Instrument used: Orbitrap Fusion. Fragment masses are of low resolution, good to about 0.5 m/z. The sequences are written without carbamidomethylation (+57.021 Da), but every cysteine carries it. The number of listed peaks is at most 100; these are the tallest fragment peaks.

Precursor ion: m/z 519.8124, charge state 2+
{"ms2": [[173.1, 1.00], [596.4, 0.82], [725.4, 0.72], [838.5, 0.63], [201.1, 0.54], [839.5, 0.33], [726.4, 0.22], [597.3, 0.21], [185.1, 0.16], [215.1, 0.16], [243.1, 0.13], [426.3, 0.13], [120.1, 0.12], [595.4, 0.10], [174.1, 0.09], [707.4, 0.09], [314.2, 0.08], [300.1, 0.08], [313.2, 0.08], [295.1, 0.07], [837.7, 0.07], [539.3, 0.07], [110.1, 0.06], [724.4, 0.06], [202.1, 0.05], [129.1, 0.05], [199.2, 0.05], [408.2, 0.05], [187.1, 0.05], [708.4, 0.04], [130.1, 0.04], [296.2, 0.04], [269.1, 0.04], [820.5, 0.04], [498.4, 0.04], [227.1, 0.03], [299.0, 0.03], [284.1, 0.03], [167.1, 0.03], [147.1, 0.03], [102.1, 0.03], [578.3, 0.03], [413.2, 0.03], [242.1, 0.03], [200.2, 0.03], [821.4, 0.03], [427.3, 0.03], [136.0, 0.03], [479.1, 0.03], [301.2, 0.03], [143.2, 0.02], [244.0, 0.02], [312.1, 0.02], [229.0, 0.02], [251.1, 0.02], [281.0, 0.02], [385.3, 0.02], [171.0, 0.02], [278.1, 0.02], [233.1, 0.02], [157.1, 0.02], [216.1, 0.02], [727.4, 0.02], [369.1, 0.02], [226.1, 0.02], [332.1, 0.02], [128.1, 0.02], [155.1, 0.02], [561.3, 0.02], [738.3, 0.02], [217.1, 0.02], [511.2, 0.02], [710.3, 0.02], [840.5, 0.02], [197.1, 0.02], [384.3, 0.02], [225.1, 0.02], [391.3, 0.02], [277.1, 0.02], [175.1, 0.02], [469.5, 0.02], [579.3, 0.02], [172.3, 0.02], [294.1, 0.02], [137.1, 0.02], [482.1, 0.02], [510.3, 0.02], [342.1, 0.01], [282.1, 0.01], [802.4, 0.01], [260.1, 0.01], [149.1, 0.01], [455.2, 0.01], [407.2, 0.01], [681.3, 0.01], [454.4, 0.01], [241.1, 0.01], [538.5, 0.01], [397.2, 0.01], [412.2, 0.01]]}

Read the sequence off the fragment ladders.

In neutral form, the 2+ precursor at m/z 519.8124 has a mass of 1037.610 Da.

The y ions, taken from the C-terminus, build up from water plus a proton (19.018):
y? 185.1: +166.1 = a gap, left open
y? 313.2: +128.1 = K/Q
y? 426.3: +113.1 = L/I
y? 539.3: +113.0 = L/I
y? 596.4: +57.1 = G
y? 725.4: +129.0 = E
y? 838.5: +113.1 = L/I
From: last y ion; to: whole peptide (MH+); difference: 200.1 = perhaps A + E, or L/I + S, or T + V (order unknown)

b series (read from the N-terminus; start 1.007, a proton):
b2 201.1: +200.1 = perhaps A + E, or L/I + S, or T + V (order unknown)
b3 314.2: +113.1 = L/I

Reading, N- to C-terminus: {200.1}LEGLL(K/Q){166.1} (unresolved stretches are given as masses). Each L may be isoleucine.

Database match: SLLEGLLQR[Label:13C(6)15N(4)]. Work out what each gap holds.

The gap of 200.1 is SL, calculated 200.116.
The gap of 166.1 is R[Label:13C(6)15N(4)], calculated 166.109.
Its calculated mass is 1037.611 Da, and the precursor gives 1037.610.

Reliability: 99%
Assignments:
- y1 +R[Label:13C(6)15N(4)], 185.1
- y2 +Q, 313.2
- y3 +L, 426.3
- y4 +L, 539.3
- y5 +G, 596.4
- y6 +E, 725.4
- y7 +L, 838.5
- b2 +SL, 201.1
- b3 +L, 314.2
- y1-H2O, 167.1
- y2-H2O, 295.1
- y3-H2O, 408.2
- y5-H2O, 578.3
- y6-H2O, 707.4
- y7-H2O, 820.5
- b6-H2O, 595.4
- a2, 173.1
- y3 13C, 427.3
- y5 13C, 597.3
- y7 13C, 839.5